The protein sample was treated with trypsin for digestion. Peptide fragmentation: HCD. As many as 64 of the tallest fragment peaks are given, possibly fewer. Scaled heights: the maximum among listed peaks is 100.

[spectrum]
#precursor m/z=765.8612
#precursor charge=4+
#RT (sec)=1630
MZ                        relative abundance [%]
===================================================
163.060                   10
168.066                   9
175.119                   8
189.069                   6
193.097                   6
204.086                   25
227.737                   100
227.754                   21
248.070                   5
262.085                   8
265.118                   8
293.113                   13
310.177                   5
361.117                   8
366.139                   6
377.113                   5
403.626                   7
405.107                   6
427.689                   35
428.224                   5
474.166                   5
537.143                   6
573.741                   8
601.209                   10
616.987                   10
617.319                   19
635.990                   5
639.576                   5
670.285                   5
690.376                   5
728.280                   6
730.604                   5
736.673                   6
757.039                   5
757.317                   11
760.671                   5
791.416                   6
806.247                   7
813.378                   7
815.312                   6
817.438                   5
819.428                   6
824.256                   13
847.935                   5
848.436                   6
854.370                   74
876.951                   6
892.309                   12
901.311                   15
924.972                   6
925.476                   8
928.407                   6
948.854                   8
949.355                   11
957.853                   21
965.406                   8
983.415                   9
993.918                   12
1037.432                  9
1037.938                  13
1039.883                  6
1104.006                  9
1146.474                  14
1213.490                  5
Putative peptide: AVAGGPGGGPGC(cam)C(cam)GGPGGGGGSGGGGGPTGGLRPLQR (weak)
Measured neutral mass: 3059.416 Da
Marked peaks: y1 (175.119); y15(2+) (690.376); y19(2+) (819.428); y20(2+) (847.935); y22(2+) (924.972); y22(3+) (616.987); y23(3+) (635.990); y22(3+)+i (617.319); y20(2+)+i (848.436); y22(2+)+i (925.476)